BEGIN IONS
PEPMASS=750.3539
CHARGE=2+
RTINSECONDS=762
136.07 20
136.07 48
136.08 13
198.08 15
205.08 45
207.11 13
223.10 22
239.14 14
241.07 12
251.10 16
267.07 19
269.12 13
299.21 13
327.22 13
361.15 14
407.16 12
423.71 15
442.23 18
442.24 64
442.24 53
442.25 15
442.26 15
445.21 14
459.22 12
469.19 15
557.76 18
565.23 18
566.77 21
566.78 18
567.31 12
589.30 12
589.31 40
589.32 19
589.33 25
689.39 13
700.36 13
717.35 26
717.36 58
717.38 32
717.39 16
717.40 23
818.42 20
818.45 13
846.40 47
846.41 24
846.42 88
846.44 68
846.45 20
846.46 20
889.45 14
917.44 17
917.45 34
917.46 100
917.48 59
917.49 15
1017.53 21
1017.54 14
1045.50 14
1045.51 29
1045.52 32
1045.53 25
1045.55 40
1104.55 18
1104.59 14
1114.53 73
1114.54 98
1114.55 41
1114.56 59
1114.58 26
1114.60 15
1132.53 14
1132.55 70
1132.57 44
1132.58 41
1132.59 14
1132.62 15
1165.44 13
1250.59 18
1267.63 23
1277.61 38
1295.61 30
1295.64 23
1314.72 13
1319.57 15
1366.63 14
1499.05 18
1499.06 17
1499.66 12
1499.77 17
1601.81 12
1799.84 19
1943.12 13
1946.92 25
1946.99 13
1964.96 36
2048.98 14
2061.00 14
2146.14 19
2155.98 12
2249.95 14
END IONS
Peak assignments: 1114.53 [b10-H2O]; 442.24 [b4]; 717.36 [b6]; 205.08 [y2]; 589.31 [b5]; 1277.61 [b11-H2O]; 917.45 [b8]; 1295.61 [b11]; 846.41 [b7]; 566.77 [b10++]; 818.42 [a7]; 557.76 [b10-H2O++]; 1104.55 [a10]; 565.23 [y5-H2O]; 423.71 [b7++]; 1132.53 [b10]; 1045.50 [b9]; 1366.63 [b12]; 889.45 [a8]; 136.08 [imm. Y]; 327.22 [b3]; 299.21 [a3]; 1499.66 [parent]; 459.22 [b8++]
Possible sequences: {"RAVDFQEAQSYAD": "99%"}
Modifications: none | Elemental formula: C64H94N18O24 | From protein: Ras-related protein Rab-5A (RAB5A, P20339) | Protein positions: 141-153 | Organism: Homo sapiens | Precursor neutral mass: 1498.693 Da

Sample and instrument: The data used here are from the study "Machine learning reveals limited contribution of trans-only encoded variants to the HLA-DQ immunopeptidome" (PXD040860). This one is from Homo sapiens. Recorded for this sample: run type: fraction series; strain: IHW09061; material: HLA-homozygous B lymphoblastoid cells; medium: RPMI with 15% fetal bovine serum and sodium pyruvate; extract: HLA-DQ-bound peptides (SPVL3 antibody affinity eluate); fraction: RP-HPLC fraction 19. These are peptides measured without any protease digest. Spectra were acquired on TripleTOF 5600.